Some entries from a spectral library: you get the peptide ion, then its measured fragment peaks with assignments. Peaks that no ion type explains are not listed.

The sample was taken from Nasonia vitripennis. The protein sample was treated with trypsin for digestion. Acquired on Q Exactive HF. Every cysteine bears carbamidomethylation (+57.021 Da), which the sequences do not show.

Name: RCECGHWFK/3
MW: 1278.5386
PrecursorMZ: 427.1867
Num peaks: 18
102.055 151 imm E
110.071 617 imm H
120.081 463 imm F
129.102 999 y1-H2O
130.086 325 y1-NH3
133.043 108 imm C(cam)
147.113 384 y1
159.091 492 imm W
294.180 141 y2
309.162 98 y4²⁺
317.138 105 b2
400.649 279 b6²⁺
417.689 134 y6²⁺
446.181 183 b3
480.258 121 y3
493.686 141 b7²⁺
663.230 220 b5
800.291 287 b6
Est. probability: 0.99